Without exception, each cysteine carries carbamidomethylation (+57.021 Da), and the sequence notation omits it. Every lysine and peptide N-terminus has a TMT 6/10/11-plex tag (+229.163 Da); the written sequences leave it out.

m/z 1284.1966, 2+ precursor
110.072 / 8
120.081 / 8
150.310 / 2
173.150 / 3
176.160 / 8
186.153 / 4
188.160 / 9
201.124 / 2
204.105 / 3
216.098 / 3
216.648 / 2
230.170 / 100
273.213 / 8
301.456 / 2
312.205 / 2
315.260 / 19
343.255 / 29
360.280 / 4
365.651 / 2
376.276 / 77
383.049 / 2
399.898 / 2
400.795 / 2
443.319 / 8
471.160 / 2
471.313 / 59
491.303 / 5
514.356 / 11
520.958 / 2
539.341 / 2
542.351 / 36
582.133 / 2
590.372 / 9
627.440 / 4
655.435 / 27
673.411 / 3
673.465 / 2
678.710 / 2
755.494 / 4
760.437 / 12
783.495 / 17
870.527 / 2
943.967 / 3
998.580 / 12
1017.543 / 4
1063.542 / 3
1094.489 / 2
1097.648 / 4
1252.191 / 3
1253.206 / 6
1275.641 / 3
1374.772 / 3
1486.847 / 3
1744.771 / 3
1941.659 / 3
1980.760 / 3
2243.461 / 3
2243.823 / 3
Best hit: LQALQSQVEFLEQSM[Oxidation]VDK - confident
Formula: C107[13C]8H189N25[15N]2O36S; Monoisotopic mass: 2566.3718 Da; Error: +2.7 ppm; Matched intensity: 80%; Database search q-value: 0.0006; Source protein: Unconventional myosin-XVIIIa (Myo18a, Q9JMH9); Location: 1793-1810; Organism: Mus musculus; Observed mass: 2566.379 Da; Order taken from the database: E9-L11, E12-M15
Peak identities:
immonium F 120.081
internal QS 216.098
cleaved tag 230.170
a1 315.260
b1 343.255
y1 376.276
a2 443.319
b2 471.313
y2 491.303
a3 514.356
b3 542.351
y3 590.372
a4 627.440
b4 655.435
y4-CH4SO 673.411
a5 755.494
y5-CH4SO 760.437
b5 783.495
b6 870.527
b7 998.580
y7-CH4SO 1017.543
b8 1097.648
p-CH4SO(2+) 1252.191
b11 1486.847

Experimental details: Derived from Mus musculus. Digested with trypsin. Spectra were acquired by HCD fragmentation; the instrument was Q Exactive.